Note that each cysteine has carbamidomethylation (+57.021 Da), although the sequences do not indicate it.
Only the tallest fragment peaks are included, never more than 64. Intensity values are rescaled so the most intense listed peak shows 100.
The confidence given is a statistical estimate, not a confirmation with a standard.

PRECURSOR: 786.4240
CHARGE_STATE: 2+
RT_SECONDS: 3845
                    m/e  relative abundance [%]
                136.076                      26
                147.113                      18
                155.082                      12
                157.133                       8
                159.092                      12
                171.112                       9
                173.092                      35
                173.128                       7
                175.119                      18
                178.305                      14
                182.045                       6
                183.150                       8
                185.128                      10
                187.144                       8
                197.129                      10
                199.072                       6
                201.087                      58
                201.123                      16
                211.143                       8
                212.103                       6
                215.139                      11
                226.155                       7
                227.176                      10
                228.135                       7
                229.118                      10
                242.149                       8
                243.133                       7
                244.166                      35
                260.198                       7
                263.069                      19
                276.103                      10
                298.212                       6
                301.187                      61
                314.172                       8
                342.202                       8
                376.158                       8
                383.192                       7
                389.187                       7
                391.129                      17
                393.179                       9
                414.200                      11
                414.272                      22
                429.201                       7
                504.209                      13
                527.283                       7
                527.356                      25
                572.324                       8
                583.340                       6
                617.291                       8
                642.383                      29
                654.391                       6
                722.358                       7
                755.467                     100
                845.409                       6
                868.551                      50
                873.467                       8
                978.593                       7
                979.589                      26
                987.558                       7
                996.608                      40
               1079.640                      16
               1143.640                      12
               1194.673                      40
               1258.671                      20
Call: AEIDM[+15.9949]QILDLLGPK
Probability: 0.99
Modifications: oxidation on M5
Chemical formula: C69H118N16O23S
Theoretical neutral mass: 1570.8276 Da
Error: +3.7 ppm
Bonds covered: 12 of 13
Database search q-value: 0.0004
Precursor neutral mass: 1570.833 Da
Peak identities: 147.11 -> y1, 155.08 -> internal-GP, 171.11 -> internal-LG, 173.09 -> a2, 201.09 -> b2, 201.12 -> internal-ID-CO, 215.14 -> internal-EI-CO, 226.16 -> y2-H2O, 227.18 -> internal-IL, 229.12 -> internal-ID, 242.15 -> internal-QI, 243.13 -> internal-EI, 244.17 -> y2, 263.07 -> internal-DM[+15.9949], 276.10 -> internal-M[+15.9949]Q, 301.19 -> y3, 314.17 -> b3, 342.20 -> internal-ILD, 389.19 -> internal-M[+15.9949]QI, 391.13 -> internal-DM[+15.9949]Q, 414.27 -> y4, 429.20 -> b4, 504.21 -> internal-IDM[+15.9949]Q, 527.36 -> y5, 572.32 -> y10++, 642.38 -> y6, 755.47 -> y7, 868.55 -> y8, 978.59 -> y9-H2O, 979.59 -> y9-NH3, 996.61 -> y9, 1079.64 -> y10-CH4SO, 1143.64 -> y10, 1194.67 -> y11-CH4SO, 1258.67 -> y11

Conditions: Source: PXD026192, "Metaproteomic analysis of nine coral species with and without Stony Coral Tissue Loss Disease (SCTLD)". Metaproteomic survey of the coral holobiont in nine reef-building coral species sampled as apparently healthy colonies or colonies with Stony Coral Tissue Loss Disease (SCTLD), to find molecular traits of disease progression shared across species. The runs here cover six species. Conditions of this sample: organism: Dichocoenia stokesii; material: coral nubbin (tissue with skeleton). Protein cleavage by trypsin. Instrument | Orbitrap Fusion Lumos.